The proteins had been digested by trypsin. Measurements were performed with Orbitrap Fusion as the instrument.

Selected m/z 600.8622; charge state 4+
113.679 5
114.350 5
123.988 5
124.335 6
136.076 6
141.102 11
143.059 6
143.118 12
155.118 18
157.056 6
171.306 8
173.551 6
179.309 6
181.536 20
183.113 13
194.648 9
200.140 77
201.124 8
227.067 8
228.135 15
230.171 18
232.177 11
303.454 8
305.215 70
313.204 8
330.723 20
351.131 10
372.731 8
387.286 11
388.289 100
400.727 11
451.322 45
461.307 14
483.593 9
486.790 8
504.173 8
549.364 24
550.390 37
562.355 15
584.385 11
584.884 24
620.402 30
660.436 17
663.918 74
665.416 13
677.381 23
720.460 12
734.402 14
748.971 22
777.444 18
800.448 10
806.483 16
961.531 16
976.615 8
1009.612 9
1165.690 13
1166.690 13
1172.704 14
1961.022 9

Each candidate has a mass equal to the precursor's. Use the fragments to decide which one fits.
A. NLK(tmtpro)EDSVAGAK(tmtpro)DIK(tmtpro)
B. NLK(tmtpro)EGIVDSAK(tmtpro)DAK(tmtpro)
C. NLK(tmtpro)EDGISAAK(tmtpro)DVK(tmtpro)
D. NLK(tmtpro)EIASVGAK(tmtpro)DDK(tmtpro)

C, sequence NLK(tmtpro)EDGISAAK(tmtpro)DVK(tmtpro).

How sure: almost certain, 99%
Annotation: int(IS-H2O) at 183.11, a2+ at 200.14, int(IS) at 201.12, b2+ at 228.14, tag ion at 305.22, b3++ at 330.72, y1+ at 451.32, y4++ at 549.36, y2+ at 550.39, int(K(tmtpro)E) at 562.36, y5++ at 584.88, y6++ at 620.40, b3+ at 660.44, y7++ at 663.92, y3+ at 665.42, int(K(tmtpro)ED) at 677.38, y8++ at 720.46, int(K(tmtpro)EDG) at 734.40, y9++ at 748.97, y10++ at 806.48, b6+ at 961.53